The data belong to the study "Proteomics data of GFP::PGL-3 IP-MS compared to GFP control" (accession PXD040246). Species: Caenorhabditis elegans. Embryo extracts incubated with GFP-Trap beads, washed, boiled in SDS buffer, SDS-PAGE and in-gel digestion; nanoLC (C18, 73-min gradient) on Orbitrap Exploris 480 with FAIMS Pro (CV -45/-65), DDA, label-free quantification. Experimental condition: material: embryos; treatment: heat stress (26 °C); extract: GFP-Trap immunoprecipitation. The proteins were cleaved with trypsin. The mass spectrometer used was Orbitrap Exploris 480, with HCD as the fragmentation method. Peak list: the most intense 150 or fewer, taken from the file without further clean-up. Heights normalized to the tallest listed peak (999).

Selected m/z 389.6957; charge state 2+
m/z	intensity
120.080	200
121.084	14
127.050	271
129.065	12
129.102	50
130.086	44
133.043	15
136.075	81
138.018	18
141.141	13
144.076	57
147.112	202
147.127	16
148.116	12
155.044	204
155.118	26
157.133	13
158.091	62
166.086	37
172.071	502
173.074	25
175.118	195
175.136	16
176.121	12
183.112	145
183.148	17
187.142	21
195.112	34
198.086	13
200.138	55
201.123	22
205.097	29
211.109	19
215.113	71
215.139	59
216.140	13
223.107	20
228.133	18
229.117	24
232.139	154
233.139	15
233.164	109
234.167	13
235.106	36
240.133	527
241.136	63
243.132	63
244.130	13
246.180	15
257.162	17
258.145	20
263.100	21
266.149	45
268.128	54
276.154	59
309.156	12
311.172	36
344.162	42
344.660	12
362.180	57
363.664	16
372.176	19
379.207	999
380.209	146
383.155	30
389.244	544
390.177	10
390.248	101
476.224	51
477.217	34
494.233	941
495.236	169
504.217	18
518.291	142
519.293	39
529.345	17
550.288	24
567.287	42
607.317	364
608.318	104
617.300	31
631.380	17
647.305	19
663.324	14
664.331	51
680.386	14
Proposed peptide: GNIDFGR - 0.99
Formula: C33H51N11O11 | Calculated monoisotopic mass: 777.3770 Da | Share of listed intensity explained: 58% | Bonds covered: 5 of 6 | Stretches of unproven order: G1-N2
Labelled peaks: y1 +R at 175.118; y2 +G at 232.139; y3 +F at 379.207; y4 +D at 494.233; y5 +I at 607.317; b2 +GN at 172.071; y1-NH3 at 158.091; y2-NH3 at 215.113; y3-NH3 at 362.180; y4-H2O at 476.224; b2-NH3 at 155.044; b3-NH3 at 268.128; b4-NH3 at 383.155; a2 at 144.076; a3 at 257.162; int(NI-CO) at 200.138; int(ID-CO) at 201.123; int(FG) at 205.097; int(NI) at 228.133; int(ID) at 229.117; int(DF-CO) at 235.106; int(DF) at 263.100; immonium F at 120.080; immonium F isotope at 121.084; b2 isotope at 173.074; y1 isotope at 176.121; y3 isotope at 380.209; y4 isotope at 495.236; y5 isotope at 608.318